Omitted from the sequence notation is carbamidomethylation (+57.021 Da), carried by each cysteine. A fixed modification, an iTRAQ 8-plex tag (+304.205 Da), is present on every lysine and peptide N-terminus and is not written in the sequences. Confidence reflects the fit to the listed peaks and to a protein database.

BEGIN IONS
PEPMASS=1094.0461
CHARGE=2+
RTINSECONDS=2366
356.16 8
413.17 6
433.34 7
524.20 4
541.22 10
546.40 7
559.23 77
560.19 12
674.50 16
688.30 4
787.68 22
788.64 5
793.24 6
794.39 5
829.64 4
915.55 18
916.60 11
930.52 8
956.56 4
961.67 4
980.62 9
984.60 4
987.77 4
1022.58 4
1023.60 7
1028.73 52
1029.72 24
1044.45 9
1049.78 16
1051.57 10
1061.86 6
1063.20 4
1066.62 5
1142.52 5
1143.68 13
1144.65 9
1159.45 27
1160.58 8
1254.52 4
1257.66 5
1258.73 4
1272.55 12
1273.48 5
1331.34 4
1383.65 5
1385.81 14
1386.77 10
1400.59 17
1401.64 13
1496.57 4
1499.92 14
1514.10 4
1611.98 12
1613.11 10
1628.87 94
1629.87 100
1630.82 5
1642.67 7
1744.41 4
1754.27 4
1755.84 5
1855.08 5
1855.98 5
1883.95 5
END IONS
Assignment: QLQIQIDNQNEPEEGQ (0.99)
PTMs: only the fixed ones
Error: +0.8 ppm
Cleavages seen: 12 of 15
Source protein: G protein-coupled receptor associated sorting protein 2 (Gprasp2, D4A542)
Order not fixed by the main ion series: P12-E13, E14-Q16
Interpreted peaks: 559.23 [y5], 688.30 [y6], 930.52 [y8], 1044.45 [y9], 1159.45 [y10], 1272.55 [y11], 1400.59 [y12], 433.34 [b1], 546.40 [b2], 674.50 [b3], 787.68 [b4], 915.55 [b5], 1028.73 [b6], 1143.68 [b7], 1257.66 [b8], 1385.81 [b9], 1499.92 [b10], 1628.87 [b11], 1855.08 [b13], 541.22 [y5-H2O], 1142.52 [y10-NH3], 1254.52 [y11-H2O], 1383.65 [y12-NH3], 1496.57 [y13-NH3], 1611.98 [b11-NH3], 560.19 [y5 isotope], 788.64 [b4 isotope], 916.60 [b5 isotope], 1029.72 [b6 isotope], 1144.65 [b7 isotope], 1160.58 [y10 isotope], 1258.73 [b8 isotope], 1273.48 [y11 isotope], 1386.77 [b9 isotope], 1401.64 [y12 isotope], 1613.11 [b11-NH3 isotope], 1629.87 [b11 isotope], 1855.98 [b13 isotope]

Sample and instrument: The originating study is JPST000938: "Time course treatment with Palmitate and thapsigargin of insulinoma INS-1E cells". Sample: Rattus rattus. Sample conditions: material: INS-1E insulinoma cells; strain: INS-1E. Proteins were digested with trypsin. For these measurements the instrument was LTQ Orbitrap Velos and fragmentation was done by CID. Fragment m/z values are accurate only to about 0.5.